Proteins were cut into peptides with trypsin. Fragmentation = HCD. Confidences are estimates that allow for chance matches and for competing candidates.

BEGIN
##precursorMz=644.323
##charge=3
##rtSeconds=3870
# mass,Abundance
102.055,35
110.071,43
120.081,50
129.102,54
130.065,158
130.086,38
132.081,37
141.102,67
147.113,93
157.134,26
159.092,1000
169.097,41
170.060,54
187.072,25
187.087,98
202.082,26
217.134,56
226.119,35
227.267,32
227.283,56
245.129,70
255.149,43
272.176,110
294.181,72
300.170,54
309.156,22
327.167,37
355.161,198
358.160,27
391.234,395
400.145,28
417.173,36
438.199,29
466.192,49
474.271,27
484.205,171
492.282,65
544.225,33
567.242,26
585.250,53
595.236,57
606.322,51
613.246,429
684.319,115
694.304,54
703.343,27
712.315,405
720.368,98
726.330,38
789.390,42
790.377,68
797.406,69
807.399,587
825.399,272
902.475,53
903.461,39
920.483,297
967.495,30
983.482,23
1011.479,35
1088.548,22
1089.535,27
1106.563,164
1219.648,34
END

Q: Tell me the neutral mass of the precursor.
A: The value is 1929.947 Da, the product of (m/z − 1.00728) and 3.

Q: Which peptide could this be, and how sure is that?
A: PAGEEEVLWLSNNTPFK (prob. 99%)

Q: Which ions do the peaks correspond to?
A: imm(E) = 102.055 | imm(F) = 120.081 | y1-H2O = 129.102 | y1-NH3 = 130.086 | a2 = 141.102 | y1 = 147.113 | imm(W) = 159.092 | b2 = 169.097 | int. GE = 187.072 | int. SN = 202.082 | int. PF-CO = 217.134 | b3 = 226.119 | int. PF = 245.129 | int. LW-CO = 272.176 | y2 = 294.181 | int. LW = 300.170 | a4 = 327.167 | b4 = 355.161 | int. EEV = 358.160 | y3 = 391.234 | int. SNNT = 417.173 | b5-H2O = 466.192 | y4-H2O = 474.271 | b5 = 484.205 | y4 = 492.282 | a6 = 585.250 | b6-H2O = 595.236 | y5 = 606.322 | b6 = 613.246 | a7 = 684.319 | b7-H2O = 694.304 | y6-NH3 = 703.343 | b7 = 712.315 | y6 = 720.368 | y7-H2O = 789.390 | y7-NH3 = 790.377 | a8 = 797.406 | y7 = 807.399 | b8 = 825.399 | y8-H2O = 902.475 | y8-NH3 = 903.461 | y8 = 920.483 | a9 = 983.482 | b9 = 1011.479 | y9-H2O = 1088.548 | y9-NH3 = 1089.535 | y9 = 1106.563 | y10 = 1219.648

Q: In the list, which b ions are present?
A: b2, b3, b4, b5, b6, b7, b8 and b9.